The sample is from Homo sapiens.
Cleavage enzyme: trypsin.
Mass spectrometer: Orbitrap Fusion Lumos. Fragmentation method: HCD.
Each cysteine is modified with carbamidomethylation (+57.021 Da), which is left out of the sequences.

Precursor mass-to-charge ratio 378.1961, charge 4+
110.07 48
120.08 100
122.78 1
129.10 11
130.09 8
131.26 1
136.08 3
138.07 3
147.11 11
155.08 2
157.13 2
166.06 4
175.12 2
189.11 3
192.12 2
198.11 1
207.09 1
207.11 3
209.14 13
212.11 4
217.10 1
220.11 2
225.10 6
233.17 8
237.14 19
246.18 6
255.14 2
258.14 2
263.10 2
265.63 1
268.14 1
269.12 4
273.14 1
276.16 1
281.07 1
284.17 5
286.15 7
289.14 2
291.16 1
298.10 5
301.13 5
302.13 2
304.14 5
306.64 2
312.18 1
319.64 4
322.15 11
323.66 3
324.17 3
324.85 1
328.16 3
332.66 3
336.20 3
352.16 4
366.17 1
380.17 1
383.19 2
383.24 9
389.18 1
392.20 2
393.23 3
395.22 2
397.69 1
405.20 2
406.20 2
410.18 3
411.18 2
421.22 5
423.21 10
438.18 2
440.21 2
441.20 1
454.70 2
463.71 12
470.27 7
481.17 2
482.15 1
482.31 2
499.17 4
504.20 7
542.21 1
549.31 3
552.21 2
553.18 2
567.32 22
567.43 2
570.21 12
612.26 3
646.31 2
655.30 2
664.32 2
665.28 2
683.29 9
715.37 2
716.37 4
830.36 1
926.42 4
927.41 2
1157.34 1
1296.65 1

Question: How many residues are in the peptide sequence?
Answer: Number of residues: 13.

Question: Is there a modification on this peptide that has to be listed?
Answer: No, there is none to report.

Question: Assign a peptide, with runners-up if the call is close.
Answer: {"FLCHSNALPSHVK": 0.99}

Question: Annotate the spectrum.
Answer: immonium H at 110.07 | immonium F at 120.08 | y1-H2O at 129.10 | y1-NH3 at 130.09 | y1 at 147.11 | y3^2 at 192.12 | HS-H2O internal at 207.09 | HV-CO internal at 209.14 | HS internal at 225.10 | a2 at 233.17 | HV internal at 237.14 | y2 at 246.18 | y5^2 at 284.17 | CH internal at 298.10 | PSH-H2O internal at 304.14 | PSH internal at 322.15 | SHV internal at 324.17 | b6^2 at 380.17 | y3 at 383.24 | b8-NH3^2 at 463.71 | y4 at 470.27 | CHSN internal at 499.17 | y5-H2O at 549.31 | y5 at 567.32 | b7 at 830.36 | b8-NH3 at 926.42